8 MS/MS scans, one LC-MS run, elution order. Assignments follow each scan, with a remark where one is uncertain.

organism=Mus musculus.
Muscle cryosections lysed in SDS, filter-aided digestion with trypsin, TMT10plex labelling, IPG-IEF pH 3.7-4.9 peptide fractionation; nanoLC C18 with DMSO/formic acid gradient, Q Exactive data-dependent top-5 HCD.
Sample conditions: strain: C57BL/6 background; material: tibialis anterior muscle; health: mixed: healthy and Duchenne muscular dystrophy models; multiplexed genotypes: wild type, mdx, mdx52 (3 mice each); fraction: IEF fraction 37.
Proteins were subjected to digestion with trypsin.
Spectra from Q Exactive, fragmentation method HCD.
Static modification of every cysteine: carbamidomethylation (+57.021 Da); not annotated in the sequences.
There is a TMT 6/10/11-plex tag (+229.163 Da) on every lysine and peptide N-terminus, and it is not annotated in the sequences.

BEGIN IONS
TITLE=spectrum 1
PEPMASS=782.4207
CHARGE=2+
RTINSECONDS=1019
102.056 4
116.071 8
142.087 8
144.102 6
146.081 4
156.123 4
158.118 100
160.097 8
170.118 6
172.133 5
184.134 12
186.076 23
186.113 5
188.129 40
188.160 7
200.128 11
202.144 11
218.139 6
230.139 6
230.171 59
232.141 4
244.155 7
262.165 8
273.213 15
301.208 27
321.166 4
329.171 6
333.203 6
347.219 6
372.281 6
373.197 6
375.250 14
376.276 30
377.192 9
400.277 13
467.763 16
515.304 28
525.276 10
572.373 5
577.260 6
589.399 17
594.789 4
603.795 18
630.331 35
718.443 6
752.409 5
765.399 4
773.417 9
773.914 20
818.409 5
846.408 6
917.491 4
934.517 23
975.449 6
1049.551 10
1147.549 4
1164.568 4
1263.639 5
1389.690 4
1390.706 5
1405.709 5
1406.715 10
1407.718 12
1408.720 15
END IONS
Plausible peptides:
#1 AVDDSEEGRK	secure
Cleavages seen: 7 of 9 | Measured neutral mass: 1562.827 Da
Ions assigned: imm. E 102.056; tag ion 230.171; a1 273.213; b1 301.208; a2 372.281; y1 376.276; b2 400.277; y6++ 467.763; b3 515.304; y7++ 525.276; y3-NH3 572.373; y3 589.399; b9++ 594.789; b4 630.331; y4 718.443; precursor-H2O++ 773.417; precursor-NH3++ 773.914; a6 818.409; b6 846.408; y6-NH3 917.491; y6 934.517; b7 975.449; y7 1049.551; y8-NH3 1147.549; y8 1164.568; y9 1263.639

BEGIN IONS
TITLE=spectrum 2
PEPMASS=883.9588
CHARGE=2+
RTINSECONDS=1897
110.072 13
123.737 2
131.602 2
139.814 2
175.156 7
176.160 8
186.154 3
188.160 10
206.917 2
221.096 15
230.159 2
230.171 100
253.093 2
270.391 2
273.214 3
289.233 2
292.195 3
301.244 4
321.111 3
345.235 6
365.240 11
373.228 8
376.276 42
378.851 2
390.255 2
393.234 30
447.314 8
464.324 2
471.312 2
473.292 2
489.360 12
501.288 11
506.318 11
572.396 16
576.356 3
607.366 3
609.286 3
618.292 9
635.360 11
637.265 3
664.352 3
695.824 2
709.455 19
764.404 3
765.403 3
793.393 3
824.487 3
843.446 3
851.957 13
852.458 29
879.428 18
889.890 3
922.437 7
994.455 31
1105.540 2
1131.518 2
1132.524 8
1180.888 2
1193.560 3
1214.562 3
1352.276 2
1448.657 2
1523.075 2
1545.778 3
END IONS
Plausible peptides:
#1 YLEEDDHM(ox)IK	secure
Cleavages seen: 9 of 9 | Measured neutral mass: 1765.903 Da
Ions assigned: imm. H 110.072; tag ion 230.171; a1 365.240; y1 376.276; b1 393.234; y2 489.360; b2 506.318; y3-CH4SO 572.396; a3 607.366; b3 635.360; y4-CH4SO 709.455; b4 764.404; y5-CH4SO 824.487; precursor-CH4SO++ 851.957; b5 879.428; b6 994.455; b7 1131.518

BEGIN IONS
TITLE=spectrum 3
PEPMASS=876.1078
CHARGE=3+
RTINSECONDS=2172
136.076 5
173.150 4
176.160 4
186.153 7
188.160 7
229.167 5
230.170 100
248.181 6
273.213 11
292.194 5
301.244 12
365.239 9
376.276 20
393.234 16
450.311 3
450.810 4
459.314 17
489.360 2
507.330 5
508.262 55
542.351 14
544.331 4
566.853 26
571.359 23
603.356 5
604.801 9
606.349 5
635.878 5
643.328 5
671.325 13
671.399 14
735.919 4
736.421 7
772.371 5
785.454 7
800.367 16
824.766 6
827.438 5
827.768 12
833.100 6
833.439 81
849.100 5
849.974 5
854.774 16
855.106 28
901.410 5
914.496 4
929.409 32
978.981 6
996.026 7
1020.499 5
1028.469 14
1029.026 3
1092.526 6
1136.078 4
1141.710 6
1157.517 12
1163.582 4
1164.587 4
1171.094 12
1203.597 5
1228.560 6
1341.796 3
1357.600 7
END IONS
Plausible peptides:
#1 YDYEEVEAEGANKM(ox)M(ox)K	secure
Cleavages seen: 11 of 15 | Measured neutral mass: 2625.302 Da
Ions assigned: imm. Y 136.076; tag ion 230.170; a1 365.239; y1 376.276; b1 393.234; y2-CH4SO 459.314; b2 508.262; y3-CH4SO 606.349; a3 643.328; b3 671.325; a4 772.371; b4 800.367; precursor-CH4SO+++ 854.774; precursor-CH4SO+++ M+1 855.106; a5 901.410; b5 929.409; b13++ 978.981; b6 1028.469; b7 1157.517; b8 1228.560; b9 1357.600

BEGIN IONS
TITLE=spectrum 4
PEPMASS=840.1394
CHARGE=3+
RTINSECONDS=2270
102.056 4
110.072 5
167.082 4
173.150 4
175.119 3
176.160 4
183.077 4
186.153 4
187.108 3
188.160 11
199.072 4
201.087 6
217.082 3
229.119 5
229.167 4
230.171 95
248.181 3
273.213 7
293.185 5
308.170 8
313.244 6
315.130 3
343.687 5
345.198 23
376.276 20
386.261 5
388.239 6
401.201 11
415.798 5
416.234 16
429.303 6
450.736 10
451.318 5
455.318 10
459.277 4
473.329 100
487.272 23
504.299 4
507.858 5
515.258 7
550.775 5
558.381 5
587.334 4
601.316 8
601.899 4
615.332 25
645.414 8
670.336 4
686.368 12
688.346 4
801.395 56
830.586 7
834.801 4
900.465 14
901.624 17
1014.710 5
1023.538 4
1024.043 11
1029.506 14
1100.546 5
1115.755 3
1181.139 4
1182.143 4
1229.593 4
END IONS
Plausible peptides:
#1 DAAQADVEAESSTLAKPK	secure
Cleavages seen: 17 of 17 | Measured neutral mass: 2517.396 Da
Ions assigned: imm. E 102.056; internal-EA-H2O 183.077; internal-ES-H2O 199.072; internal-EA 201.087; internal-ES 217.082; internal-VE 229.119; tag ion 230.171; internal-QAD 315.130; b1 345.198; y1 376.276; a2 388.239; y3++ 415.798; b2 416.234; internal-AK 429.303; y4++ 451.318; y2-H2O 455.318; a3 459.277; y2 473.329; b3 487.272; y5++ 507.858; y6++ 558.381; a4 587.334; y7++ 601.899; b4 615.332; y8++ 645.414; b5 686.368; b6 801.395; y3 830.586; b7 900.465; y4 901.624; y5 1014.710; b16++ 1023.538; b8 1029.506; b9 1100.546; y6 1115.755; b10 1229.593

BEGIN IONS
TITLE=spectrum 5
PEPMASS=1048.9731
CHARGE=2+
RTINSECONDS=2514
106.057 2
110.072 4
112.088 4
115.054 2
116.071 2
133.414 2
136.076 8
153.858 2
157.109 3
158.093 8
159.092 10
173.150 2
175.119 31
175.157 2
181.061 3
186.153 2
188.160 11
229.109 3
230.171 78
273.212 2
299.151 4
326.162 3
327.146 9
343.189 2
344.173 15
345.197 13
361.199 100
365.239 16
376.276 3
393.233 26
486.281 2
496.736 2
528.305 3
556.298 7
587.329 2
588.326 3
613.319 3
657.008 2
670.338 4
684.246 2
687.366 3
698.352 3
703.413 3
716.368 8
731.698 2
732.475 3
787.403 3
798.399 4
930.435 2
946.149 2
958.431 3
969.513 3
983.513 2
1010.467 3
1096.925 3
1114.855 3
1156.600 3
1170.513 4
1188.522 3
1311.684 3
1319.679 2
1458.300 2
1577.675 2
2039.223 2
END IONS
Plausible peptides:
#1 YYGGQCETVYNGDWR	secure
Cleavages seen: 10 of 14 | Measured neutral mass: 2095.932 Da
Ions assigned: imm. R-NH3 112.088; imm. Y 136.076; y1-H2O 157.109; y1-NH3 158.093; imm. W 159.092; y1 175.119; tag ion 230.171; y2-H2O 343.189; y2-NH3 344.173; y2 361.199; a1 365.239; b1 393.233; y8-H2O++ 496.736; a2 528.305; b2 556.298; b3 613.319; b4 670.338; b5 798.399; a6 930.435; b6 958.431; y8 1010.467; b8-H2O 1170.513; b8 1188.522

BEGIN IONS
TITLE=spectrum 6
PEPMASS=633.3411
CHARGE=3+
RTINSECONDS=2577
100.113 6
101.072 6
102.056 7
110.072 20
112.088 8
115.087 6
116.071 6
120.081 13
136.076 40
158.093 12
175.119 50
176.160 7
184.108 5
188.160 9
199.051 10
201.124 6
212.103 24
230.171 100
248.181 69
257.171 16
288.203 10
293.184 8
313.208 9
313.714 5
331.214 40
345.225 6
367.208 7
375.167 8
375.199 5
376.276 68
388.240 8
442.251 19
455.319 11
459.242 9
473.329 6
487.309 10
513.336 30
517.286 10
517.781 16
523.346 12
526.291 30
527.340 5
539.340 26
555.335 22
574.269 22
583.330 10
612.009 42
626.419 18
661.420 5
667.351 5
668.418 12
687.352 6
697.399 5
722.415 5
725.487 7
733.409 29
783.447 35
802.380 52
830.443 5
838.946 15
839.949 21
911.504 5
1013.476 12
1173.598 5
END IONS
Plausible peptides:
#1 M(ox)ELLDQFDKER	uncertain
#2 SLPVSSSNWGDYK	outside chance
Measured neutral mass: 1897.001 Da
Ions assigned under the best match: imm. Q 101.072; imm. E 102.056; imm. R-NH3 112.088; imm. F 120.081; y1-NH3 158.093; y1 175.119; tag ion 230.171; y3++ 331.214; b2-CH4SO 442.251; y6-H2O++ 517.286; y6-NH3++ 517.781; y6++ 526.291; b3-CH4SO 555.335; precursor-CH4SO+++ 612.009; y3 661.420; b4-CH4SO 668.418; b5-CH4SO 783.447; b6-CH4SO 911.504; b8-CH4SO 1173.598

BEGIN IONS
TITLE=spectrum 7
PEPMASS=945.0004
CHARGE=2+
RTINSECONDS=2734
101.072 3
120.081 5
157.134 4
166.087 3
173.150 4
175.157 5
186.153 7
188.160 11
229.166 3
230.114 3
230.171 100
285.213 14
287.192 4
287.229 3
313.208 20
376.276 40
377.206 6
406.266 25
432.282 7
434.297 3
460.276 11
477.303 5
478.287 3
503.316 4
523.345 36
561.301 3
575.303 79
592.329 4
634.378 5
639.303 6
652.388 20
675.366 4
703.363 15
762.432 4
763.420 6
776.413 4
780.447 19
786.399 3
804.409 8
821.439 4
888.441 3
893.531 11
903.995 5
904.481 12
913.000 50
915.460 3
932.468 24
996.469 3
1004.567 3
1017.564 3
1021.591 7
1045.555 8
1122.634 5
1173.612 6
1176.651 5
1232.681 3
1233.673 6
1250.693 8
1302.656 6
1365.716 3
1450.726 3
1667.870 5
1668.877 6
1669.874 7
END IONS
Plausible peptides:
#1 M(ox)FDQTQIQEFK	secure
Cleavages seen: 10 of 10 | Measured neutral mass: 1887.986 Da
Ions assigned: imm. Q 101.072; imm. F 120.081; tag ion 230.171; y1 376.276; b1 377.206; b2-CH4SO 460.276; y2 523.345; b3-CH4SO 575.303; y3-H2O 634.378; b3 639.303; y3 652.388; b4-CH4SO 703.363; y4-H2O 762.432; y4-NH3 763.420; y4 780.447; b5-CH4SO 804.409; y5 893.531; precursor-CH4SO++ 913.000; b6-CH4SO 932.468; b6 996.469; y6-NH3 1004.567; y6 1021.591; b7-CH4SO 1045.555; y7 1122.634; b8-CH4SO 1173.612; y8-H2O 1232.681; y8-NH3 1233.673; y8 1250.693; b9-CH4SO 1302.656; y9 1365.716

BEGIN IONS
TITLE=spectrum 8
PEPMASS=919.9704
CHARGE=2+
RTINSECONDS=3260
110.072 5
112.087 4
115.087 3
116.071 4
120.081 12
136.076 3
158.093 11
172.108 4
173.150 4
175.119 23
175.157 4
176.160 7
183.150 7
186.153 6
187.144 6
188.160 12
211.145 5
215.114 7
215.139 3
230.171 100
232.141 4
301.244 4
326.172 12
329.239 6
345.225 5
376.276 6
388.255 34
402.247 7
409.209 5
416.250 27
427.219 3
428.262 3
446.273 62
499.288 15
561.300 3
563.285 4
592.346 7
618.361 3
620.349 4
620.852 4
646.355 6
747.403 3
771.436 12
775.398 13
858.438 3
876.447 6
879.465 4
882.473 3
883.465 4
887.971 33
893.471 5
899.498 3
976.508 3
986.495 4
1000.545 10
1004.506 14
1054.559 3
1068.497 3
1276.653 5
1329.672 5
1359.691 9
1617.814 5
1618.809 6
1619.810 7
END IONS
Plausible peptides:
#1 WM(ox)FETQPLDTLGR	secure
Cleavages seen: 10 of 12 | Measured neutral mass: 1837.926 Da
Ions assigned: imm. R-NH3 112.087; imm. F 120.081; y1-NH3 158.093; y1 175.119; y2-NH3 215.114; tag ion 230.171; y2 232.141; internal-PLD 326.172; y3 345.225; a1 388.255; b1 416.250; internal-PLDT 427.219; y4-H2O 428.262; y4 446.273; b2-CH4SO 499.288; y5 561.300; b2 563.285; b3-CH4SO 646.355; y7 771.436; b4-CH4SO 775.398; b5-CH4SO 876.447; y8-NH3 882.473; precursor-CH4SO++ 887.971; y8 899.498; y9 1000.545; b6-CH4SO 1004.506; b6 1068.497; y11 1276.653; b9-CH4SO 1329.672; y12-CH4SO 1359.691